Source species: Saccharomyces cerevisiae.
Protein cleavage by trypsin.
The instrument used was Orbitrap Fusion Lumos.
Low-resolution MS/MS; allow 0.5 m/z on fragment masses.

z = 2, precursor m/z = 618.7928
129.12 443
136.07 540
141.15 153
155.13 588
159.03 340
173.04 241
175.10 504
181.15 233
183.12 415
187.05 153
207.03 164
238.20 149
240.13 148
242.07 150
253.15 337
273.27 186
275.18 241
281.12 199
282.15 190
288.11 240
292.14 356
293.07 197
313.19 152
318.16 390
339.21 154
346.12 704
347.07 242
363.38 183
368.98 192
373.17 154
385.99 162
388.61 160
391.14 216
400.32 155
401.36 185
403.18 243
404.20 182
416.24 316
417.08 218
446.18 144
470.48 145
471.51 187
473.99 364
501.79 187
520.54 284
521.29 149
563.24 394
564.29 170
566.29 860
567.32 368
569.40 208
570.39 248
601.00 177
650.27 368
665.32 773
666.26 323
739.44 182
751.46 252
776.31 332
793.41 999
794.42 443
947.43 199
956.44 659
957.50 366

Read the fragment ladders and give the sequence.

The precursor at m/z 618.7928 with charge 2+ has a neutral mass of 1235.571 Da.

y ladder as read from the C-terminus, with water plus a proton (19.018) as the base:
y1 175.10: +156.08 = R
y3 403.18: +228.08 = a gap consistent with D + L/I, or E + V, or M + P, or N + N
y4 566.29: +163.11 = Y
y5 665.32: +99.03 = V
y6 793.41: +128.09 = K/Q
y7 956.44: +163.03 = Y
Difference between MH+ and the last y ion: 280.14 = a gap (residues unknown)

b series, reading in from the N-terminus, initial value a proton (1.007):
b(n) 281.12: +280.11 = a gap (residues unknown)
b(n) 947.43: +666.31 = a gap (residues unknown)
Last b -> MH+ - H2O (whole peptide): 271.14 = a gap consistent with D + R

The complement of y 403.18 lies 113.02 from b 947.43: L/I
The complement of y 175.10 lies 115.06 from b 947.43: D

Combined: {280.11}Y(K/Q)VYLDR. These steps give only the mass of each gap. Any L could be I.

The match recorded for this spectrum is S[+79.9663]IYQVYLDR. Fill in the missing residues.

280.11 Da is S[+79.9663]I, whose residues add up to 280.082.
Whole peptide: calculated 1235.559 Da, measured 1235.571.

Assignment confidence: confident, 99%
Peak annotations:
* 793.41 = y6
* 566.29 = y4
* 665.32 = y5
* 346.12 = b3-H3PO4
* 956.44 = y7
* 136.07 = imm(Y)
* 175.10 = y1
* 794.42 = y6+i
* 183.12 = b2-H3PO4
* 567.32 = y4+i
* 957.50 = y7+i
* 253.15 = a2
* 666.26 = y5+i
* 416.24 = a3
* 403.18 = y3
* 947.43 = b7
* 281.12 = b2